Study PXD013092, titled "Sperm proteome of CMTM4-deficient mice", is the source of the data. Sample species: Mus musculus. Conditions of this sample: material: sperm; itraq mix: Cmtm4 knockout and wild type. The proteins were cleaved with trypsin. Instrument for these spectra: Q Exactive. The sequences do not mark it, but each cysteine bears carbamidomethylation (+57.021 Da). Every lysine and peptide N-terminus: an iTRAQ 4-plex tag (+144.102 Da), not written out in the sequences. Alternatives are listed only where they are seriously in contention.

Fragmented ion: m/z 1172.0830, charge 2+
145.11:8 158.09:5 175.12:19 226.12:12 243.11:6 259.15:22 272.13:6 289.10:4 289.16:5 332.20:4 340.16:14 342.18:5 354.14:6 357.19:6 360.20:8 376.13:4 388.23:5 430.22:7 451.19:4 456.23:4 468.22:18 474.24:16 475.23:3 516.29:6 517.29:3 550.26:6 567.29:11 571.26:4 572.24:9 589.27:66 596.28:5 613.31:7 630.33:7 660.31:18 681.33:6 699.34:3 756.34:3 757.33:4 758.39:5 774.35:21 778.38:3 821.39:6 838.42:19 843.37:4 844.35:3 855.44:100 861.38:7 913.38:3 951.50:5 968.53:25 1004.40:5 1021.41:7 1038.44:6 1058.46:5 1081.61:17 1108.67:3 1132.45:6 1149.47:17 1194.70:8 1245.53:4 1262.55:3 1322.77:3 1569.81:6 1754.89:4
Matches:
  NTNDANSCQIIIPQNQVNR (99%)
Mods: only the fixed ones
Precursor error: -0.2 ppm
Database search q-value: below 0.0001
Neutral mass: 2342.151 Da
Peaks accounted for:
y1	175.12
y2	289.16
y3	388.23
y4	516.29
y5	630.33
y6	758.39
y7	855.44
y8	968.53
y9	1081.61
y10	1194.70
y13	1569.81
y15	1754.89
b1	259.15
b2	360.20
b3	474.24
b4	589.27
b5	660.31
b6	774.35
b7	861.38
b8	1021.41
b9	1149.47
b10	1262.55
y1-17	158.09
y2-17	272.13
y5-17	613.31
y7-17	838.42
y8-17	951.50
b3-18	456.23
b4-18	571.26
b4-17	572.24
b6-18	756.34
b6-17	757.33
b7-18	843.37
b7-17	844.35
b8-17	1004.40
b9-17	1132.45
b10-17	1245.53
a2	332.20
internal PQ	226.12
internal QN	243.11
internal CQ	289.10
internal PQN	340.16
internal NQV	342.18
internal SCQ	376.13
internal PQNQ	468.22
internal PQNQV	567.29
internal PQNQVN	681.33
tag ion	145.11